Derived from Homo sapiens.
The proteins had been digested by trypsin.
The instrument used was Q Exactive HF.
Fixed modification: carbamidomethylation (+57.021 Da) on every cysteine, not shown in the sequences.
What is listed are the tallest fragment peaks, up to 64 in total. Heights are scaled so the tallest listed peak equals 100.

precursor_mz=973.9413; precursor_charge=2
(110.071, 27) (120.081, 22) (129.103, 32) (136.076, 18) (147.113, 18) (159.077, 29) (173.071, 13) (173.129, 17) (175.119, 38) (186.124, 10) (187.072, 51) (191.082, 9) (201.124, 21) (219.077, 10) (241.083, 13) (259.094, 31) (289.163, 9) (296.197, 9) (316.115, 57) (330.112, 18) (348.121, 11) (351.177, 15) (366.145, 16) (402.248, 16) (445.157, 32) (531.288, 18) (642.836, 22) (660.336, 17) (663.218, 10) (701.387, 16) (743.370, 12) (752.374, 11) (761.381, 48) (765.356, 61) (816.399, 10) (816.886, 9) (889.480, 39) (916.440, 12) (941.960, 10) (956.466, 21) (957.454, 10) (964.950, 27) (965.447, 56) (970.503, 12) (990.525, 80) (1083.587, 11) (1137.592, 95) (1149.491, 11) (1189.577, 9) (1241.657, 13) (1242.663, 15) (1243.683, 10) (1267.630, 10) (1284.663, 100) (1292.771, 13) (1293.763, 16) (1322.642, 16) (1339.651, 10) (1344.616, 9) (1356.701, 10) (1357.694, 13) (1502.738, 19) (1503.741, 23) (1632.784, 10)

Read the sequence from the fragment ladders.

With a charge of 2+, the precursor at m/z 973.9413 amounts to 1945.868 Da as a neutral molecule.

y series, C-terminal end first, starting from the mass of water plus a proton (19.018):
y1 175.119: +156.101 = R
y2 289.163: +114.044 = N
y3 402.248: +113.085 = L/I
y4 531.288: +129.040 = E
y5 660.336: +129.048 = E
y6 761.381: +101.045 = T
y7 889.480: +128.099 = K
y8 990.525: +101.045 = T
y9 1137.592: +147.067 = F
y10 1284.663: +147.071 = F
y 1502.738: +218.075 = a gap that fits A + M(+15.99), or M + S (order open)
Last y ion to MH+: 444.14 = an unread stretch

b ladder as read from the N-terminus, with a proton (1.007) as the base:
b 187.072: +186.065 = a gap that fits W, or A + D, or E + G (order open)
b 316.115: +129.043 = E
b 445.157: +129.042 = E

From these steps alone: <186.065>EE<218.075>FFTKTEELNR. L = Leu or Ile.

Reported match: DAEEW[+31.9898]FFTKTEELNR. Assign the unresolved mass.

The gap of 186.065 is DA, calculated 186.064.
The gap of 218.075 is W[+31.9898], calculated 218.069.
Calculated mass 1945.869 Da; observed 1945.868 Da.

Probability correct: 90%
Assigned peaks: 120.081: immonium F; 159.077: a2; 175.119: y1; 187.072: b2; 241.083: int EE-H2O; 259.094: int EE; 289.163: y2; 316.115: b3; 330.112: int EW[+31.9898]-H2O; 348.121: int EW[+31.9898]; 366.145: int W[+31.9898]F; 402.248: y3; 445.157: b4; 531.288: y4; 642.836: y10^2; 660.336: y5; 743.370: y6-H2O; 761.381: y6; 816.399: y12^2; 889.480: y7; 916.440: y14^2; 964.950: parent-H2O^2; 965.447: parent-H2O^2 13C; 990.525: y8; 1137.592: y9; 1267.630: y10-NH3; 1284.663: y10; 1502.738: y11; 1503.741: y11 13C